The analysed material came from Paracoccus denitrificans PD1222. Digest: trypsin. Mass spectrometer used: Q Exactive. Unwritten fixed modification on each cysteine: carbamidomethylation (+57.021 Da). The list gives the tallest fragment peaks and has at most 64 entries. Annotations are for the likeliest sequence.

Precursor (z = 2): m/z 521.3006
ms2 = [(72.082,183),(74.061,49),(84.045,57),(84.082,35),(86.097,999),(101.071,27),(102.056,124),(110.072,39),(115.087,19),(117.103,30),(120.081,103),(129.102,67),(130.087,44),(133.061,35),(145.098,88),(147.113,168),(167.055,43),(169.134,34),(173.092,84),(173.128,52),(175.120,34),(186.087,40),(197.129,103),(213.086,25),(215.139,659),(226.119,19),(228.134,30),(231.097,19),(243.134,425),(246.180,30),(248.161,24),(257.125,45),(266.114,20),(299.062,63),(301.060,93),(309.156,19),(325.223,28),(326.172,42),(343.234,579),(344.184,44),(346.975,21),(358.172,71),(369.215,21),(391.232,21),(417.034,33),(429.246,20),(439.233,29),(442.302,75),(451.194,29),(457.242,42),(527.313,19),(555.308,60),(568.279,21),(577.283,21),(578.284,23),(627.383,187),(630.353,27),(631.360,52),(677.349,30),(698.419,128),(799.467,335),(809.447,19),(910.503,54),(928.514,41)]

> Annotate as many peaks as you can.
147.11 -> y1 +K, 246.18 -> y2 +V, 343.23 -> y3 +P, 442.30 -> y4 +V, 627.38 -> y6 +GQ, 698.42 -> y7 +A, 799.47 -> y8 +T, 928.51 -> y9 +E, 243.13 -> b2 +LE, 344.18 -> b3 +T, 129.10 -> y1-H2O, 130.09 -> y1-NH3, 325.22 -> y3-H2O, 391.23 -> y8-H2O++, 910.50 -> y9-H2O, 326.17 -> b3-H2O, 215.14 -> a2, 145.10 -> internal TA-CO, 169.13 -> internal VP-CO, 173.09 -> internal TA, 186.09 -> internal GQ, 197.13 -> internal VP, 213.09 -> internal ET-H2O, 228.13 -> internal QV, 231.10 -> internal ET, 257.13 -> internal AGQ, 358.17 -> internal TAGQ, 72.08 -> imm. V, 74.06 -> imm. T, 84.05 -> imm. E-H2O, 84.08 -> imm. K-NH3, 86.10 -> imm. L/I, 101.07 -> imm. Q, 102.06 -> imm. E

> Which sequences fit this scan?
LETAGQVPVK
Reliability: almost certain, 99%

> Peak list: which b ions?
b2 and b3.

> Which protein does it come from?
SufBD protein (Pden_3967, A1B939), residues 141 to 150.